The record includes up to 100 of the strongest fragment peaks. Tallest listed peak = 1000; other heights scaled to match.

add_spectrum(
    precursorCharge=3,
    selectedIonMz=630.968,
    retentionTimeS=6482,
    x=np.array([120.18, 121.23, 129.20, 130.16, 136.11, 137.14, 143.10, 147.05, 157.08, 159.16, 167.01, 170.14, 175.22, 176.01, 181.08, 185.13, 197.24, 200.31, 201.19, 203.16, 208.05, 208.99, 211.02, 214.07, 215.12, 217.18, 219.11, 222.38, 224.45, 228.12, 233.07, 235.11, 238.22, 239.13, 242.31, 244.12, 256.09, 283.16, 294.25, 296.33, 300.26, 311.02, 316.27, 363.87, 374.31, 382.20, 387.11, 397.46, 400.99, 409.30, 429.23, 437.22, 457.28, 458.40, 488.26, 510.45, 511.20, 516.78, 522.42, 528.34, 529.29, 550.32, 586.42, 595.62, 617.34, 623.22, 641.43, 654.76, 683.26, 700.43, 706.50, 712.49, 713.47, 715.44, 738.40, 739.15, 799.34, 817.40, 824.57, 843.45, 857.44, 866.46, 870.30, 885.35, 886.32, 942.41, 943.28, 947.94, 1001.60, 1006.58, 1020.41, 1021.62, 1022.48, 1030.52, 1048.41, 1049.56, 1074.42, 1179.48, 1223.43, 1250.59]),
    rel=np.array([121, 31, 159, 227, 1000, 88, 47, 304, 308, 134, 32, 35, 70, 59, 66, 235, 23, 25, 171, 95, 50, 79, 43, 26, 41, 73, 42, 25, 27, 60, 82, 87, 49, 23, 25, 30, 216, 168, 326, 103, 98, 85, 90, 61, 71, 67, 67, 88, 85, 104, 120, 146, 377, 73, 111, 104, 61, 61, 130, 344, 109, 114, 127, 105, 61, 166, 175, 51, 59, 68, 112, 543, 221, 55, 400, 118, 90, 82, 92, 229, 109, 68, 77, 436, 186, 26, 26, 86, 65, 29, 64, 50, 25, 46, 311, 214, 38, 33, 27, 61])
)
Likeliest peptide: DLAHWDFYMALAYFK
ID confidence: 0.99
Molecular formula: C93H123N19O22S; Theoretical neutral mass: 1889.8811 Da; Intensity explained: 56%; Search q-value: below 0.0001; Observed mass: 1889.882 Da
Identified fragments:
| m/z | ion |
|---|---|
| 120.18 | imm F |
| 129.20 | y1-H2O |
| 130.16 | y1-NH3 |
| 136.11 | imm Y |
| 147.05 | y1 |
| 159.16 | imm W |
| 201.19 | a2 |
| 219.11 | b4²⁺ |
| 294.25 | y2 |
| 300.26 | b3 |
| 437.22 | b4 |
| 457.28 | y3 |
| 458.40 | y3 M+1 |
| 528.34 | y4 |
| 529.29 | y4 M+1 |
| 623.22 | b5 |
| 641.43 | y5 |
| 712.49 | y6 |
| 713.47 | y6 M+1 |
| 738.40 | b6 |
| 799.34 | b13²⁺ |
| 843.45 | y7 |
| 885.35 | b7 |
| 886.32 | b7 M+1 |
| 1006.58 | y8 |
| 1048.41 | b8 |
| 1049.56 | b8 M+1 |
| 1179.48 | b9 |
| 1250.59 | b10 |

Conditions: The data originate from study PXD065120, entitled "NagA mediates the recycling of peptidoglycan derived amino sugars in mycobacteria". Material from Mycolicibacterium smegmatis was analysed. Conditions of this sample: material: whole cells; medium: Middlebrook 7H9; time: mid-exponential phase (OD600 0.8); genotype: wild type. The proteins were cleaved with trypsin. Acquisition was done on Orbitrap Fusion. Fragment masses are of low resolution, good to about 0.5 m/z.